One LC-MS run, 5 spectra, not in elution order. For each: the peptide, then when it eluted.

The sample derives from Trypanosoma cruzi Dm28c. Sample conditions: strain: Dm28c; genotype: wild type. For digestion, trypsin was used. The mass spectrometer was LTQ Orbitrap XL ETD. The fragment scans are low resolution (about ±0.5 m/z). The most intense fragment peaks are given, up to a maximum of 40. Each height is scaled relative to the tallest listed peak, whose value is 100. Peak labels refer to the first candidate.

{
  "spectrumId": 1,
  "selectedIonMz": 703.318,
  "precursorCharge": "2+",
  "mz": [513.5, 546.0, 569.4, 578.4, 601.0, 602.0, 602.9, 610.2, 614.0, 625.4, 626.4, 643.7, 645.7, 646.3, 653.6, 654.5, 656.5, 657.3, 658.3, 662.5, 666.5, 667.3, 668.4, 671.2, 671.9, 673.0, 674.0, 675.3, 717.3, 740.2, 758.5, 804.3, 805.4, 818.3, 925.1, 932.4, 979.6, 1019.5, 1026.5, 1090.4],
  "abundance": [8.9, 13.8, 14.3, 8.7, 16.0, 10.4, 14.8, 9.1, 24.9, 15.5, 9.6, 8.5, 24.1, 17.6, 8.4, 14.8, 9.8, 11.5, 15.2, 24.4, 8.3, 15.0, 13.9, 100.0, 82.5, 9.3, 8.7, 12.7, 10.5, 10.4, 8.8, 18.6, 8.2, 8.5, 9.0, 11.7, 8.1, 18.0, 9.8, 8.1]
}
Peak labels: 546.0 y9^2; 610.2 y10^2; 717.3 b7; 804.3 y6; 805.4 y6 isotope; 818.3 b8; 932.4 y7; 1019.5 y8; 1090.4 y9
Potential peptides:
1) DAEASKDTM[Oxidation]FFK - 99%
Eluted at 37.8 min

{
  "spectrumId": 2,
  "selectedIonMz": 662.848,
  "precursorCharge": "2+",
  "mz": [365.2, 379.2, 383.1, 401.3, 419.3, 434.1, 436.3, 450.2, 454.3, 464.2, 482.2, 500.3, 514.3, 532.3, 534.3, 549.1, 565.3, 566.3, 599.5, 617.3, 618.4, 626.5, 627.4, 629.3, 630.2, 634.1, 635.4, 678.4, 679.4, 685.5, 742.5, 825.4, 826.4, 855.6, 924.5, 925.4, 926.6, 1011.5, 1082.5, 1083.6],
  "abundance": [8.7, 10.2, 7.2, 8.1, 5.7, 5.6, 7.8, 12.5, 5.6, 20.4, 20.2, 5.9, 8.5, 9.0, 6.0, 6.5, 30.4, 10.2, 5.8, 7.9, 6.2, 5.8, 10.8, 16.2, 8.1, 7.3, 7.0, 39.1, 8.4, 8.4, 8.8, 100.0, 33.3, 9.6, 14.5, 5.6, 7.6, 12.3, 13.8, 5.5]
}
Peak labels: 379.2 y3; 383.1 b4-18; 401.3 b4; 450.2 y4; 482.2 b5-18; 500.3 b5; 565.3 y5; 566.3 y5 isotope; 629.3 b6-18; 630.2 b6-18 isotope; 678.4 y6; 679.4 y6 isotope; 742.5 b7-18; 825.4 y7; 826.4 y7 isotope; 924.5 y8; 925.4 y8 isotope; 1011.5 y9; 1082.5 y10; 1083.6 y10 isotope
Potential peptides:
1) ELASVFLDAFGR - 99%
Eluted at 70.0 min

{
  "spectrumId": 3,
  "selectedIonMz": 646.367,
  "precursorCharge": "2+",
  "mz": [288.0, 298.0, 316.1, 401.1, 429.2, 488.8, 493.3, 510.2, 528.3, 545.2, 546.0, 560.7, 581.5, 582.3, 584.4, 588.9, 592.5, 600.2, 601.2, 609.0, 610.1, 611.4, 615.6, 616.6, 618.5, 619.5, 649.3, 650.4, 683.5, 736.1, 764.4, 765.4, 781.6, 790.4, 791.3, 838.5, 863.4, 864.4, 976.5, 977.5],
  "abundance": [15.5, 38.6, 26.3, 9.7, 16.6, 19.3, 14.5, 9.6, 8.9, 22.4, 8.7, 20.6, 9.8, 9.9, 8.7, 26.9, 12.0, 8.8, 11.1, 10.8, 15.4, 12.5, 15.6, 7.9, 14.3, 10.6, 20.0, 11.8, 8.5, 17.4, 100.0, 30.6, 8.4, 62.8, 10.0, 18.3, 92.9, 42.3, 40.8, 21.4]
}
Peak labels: 288.0 a3; 298.0 b3-18; 316.1 b3; 401.1 a4; 429.2 b4; 488.8 y9^2; 493.3 y4; 510.2 b5-18; 528.3 b5; 545.2 y10^2; 588.9 y11^2; 649.3 y6; 764.4 y7; 765.4 y7 isotope; 863.4 y8; 864.4 y8 isotope; 976.5 y9; 977.5 y9 isotope
Potential peptides:
1) DSILVDGVAFKK - 99%
Eluted at 48.7 min

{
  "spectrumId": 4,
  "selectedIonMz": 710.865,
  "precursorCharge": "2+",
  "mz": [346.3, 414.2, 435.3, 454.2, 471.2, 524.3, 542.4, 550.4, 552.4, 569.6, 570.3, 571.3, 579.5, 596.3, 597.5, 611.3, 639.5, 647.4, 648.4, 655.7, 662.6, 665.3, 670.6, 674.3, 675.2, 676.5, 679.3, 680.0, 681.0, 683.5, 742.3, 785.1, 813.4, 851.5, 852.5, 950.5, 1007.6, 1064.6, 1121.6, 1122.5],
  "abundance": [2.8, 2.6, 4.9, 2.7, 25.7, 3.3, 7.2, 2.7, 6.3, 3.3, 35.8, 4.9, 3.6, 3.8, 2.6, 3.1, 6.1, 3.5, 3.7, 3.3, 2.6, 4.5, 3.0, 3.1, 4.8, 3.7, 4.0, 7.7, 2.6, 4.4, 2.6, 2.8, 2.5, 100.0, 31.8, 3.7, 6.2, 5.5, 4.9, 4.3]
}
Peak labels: 414.2 b5; 435.3 y3; 471.2 b6; 542.4 a7; 550.4 y4; 570.3 b7; 571.3 b7 isotope; 851.5 y7; 852.5 y7 isotope; 950.5 y8; 1007.6 y9; 1064.6 y10; 1121.6 y11; 1122.5 y11 isotope
Potential peptides:
1) [Acetyl]-TGVGGGVPFGDFLR - 99%
Eluted at 75.9 min

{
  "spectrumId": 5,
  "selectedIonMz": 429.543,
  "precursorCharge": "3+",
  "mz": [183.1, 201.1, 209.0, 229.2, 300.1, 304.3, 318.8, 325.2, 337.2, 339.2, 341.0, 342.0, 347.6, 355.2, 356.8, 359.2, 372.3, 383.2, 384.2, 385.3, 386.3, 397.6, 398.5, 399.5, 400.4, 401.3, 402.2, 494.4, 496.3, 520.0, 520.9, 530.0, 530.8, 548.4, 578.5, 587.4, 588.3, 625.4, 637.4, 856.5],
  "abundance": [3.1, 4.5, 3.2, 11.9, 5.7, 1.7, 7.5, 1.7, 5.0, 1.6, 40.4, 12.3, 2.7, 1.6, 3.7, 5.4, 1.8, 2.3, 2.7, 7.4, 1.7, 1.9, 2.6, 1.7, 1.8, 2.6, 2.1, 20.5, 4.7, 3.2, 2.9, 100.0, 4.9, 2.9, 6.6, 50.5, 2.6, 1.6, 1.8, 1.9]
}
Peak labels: 201.1 a2; 229.2 b2; 300.1 b3; 341.0 y3-18; 356.8 y6^2; 359.2 y3; 385.3 y7^2; 494.4 y9^2; 496.3 y4; 530.0 y10^2; 587.4 y11^2; 856.5 y8
Potential peptides:
1) IDAMSGSEHALR - 99%
Eluted at 33.0 min